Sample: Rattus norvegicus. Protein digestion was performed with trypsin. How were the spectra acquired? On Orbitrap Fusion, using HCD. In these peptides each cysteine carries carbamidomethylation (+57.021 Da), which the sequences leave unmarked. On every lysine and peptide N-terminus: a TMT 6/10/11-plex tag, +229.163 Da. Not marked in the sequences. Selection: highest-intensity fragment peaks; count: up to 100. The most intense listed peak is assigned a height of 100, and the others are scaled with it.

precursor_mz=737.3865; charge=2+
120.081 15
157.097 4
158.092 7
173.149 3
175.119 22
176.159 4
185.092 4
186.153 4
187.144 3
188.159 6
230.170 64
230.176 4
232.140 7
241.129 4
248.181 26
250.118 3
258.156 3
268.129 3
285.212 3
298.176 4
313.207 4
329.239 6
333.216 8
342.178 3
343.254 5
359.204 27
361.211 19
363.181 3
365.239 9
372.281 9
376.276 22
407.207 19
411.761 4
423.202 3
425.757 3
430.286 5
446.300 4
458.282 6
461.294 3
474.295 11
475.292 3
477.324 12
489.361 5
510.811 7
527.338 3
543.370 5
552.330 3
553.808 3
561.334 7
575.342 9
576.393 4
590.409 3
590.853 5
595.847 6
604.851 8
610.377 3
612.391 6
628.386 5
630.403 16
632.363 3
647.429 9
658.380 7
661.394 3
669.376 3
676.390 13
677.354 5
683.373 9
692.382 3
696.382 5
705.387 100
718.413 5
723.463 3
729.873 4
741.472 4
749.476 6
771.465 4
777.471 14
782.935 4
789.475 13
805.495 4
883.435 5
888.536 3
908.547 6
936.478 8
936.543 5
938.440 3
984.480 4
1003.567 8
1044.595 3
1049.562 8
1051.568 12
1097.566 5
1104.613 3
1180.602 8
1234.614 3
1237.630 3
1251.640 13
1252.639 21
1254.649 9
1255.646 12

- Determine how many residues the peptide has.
  It has 10 residues.

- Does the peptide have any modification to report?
  Yes. Present: oxidation on M9.

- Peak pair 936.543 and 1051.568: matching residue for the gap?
  The spacing of 115.025 matches aspartate (D), whose residue mass is 115.027.

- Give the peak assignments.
  175.119  y1+ +R
423.202  y3+ +TM(+15.99)
361.211  b1+ +M
474.295  b2+ +I
575.342  b3+ +T
676.390  b4+ +T
789.475  b5+ +L
936.543  b6+ +F
1051.568  b7+ +D
158.092  y1-NH3+
258.156  y2-CH4SO+
359.204  y3-CH4SO+
936.478  y8-CH4SO+
1049.562  y9-CH4SO+
658.380  b4-H2O+
771.465  b5-H2O+
333.216  a1+
446.300  a2+
908.547  a6+
705.387  prec-CH4SO++
120.081  imm(F)
230.170  intact tag

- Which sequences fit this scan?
  MITTLFDTM(+15.99)R
Match probability: 0.99

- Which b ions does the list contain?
  b1, b2, b3, b4, b5, b6 and b7.